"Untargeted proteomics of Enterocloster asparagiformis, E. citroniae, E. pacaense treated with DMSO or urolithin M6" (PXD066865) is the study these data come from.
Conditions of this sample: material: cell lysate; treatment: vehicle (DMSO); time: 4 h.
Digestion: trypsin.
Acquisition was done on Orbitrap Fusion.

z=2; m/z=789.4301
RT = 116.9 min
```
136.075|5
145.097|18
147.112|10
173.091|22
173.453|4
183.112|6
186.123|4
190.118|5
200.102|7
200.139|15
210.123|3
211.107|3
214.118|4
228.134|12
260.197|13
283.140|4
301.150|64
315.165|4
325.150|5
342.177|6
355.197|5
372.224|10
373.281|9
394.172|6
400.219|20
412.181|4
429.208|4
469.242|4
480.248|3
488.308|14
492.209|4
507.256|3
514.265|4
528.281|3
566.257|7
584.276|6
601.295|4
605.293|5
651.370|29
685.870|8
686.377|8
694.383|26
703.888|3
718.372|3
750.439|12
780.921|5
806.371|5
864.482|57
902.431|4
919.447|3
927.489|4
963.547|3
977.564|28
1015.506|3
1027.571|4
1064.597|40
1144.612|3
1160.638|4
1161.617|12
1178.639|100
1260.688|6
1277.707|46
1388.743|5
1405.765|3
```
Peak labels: 147.11 (y1) | 260.20 (y2) | 373.28 (y3) | 488.31 (y4) | 651.37 (y5) | 750.44 (y6) | 864.48 (y7) | 977.56 (y8) | 1064.60 (y9) | 1178.64 (y10) | 1277.71 (y11) | 1405.77 (y12) | 173.09 (b2) | 301.15 (b3) | 400.22 (b4) | 514.27 (b5) | 601.30 (b6) | 927.49 (b9) | 1160.64 (y10-18) | 1161.62 (y10-17) | 1260.69 (y11-17) | 1388.74 (y12-17) | 694.38 (y12-18^2) | 283.14 (b3-18) | 145.10 (a2) | 372.22 (a4) | 780.92 (parent-17^2) | 186.12 (int(VN-28)) | 200.10 (int(AQ)) | 200.14 (int(QV-28)) | 214.12 (int(VN)) | 228.13 (int(QV)) | 315.17 (int(NSI)) | 342.18 (int(QVN)) | 429.21 (int(QVNS)) | 492.21 (int(NVYD)) | 136.08 (Imm-Y)
Match: TAQVNSINVYDILK 99%
Chemical formula: C70H116N18O23 | Mass error: -0.3 ppm | Matched intensity: 84% | Organism: Enterocloster citroniae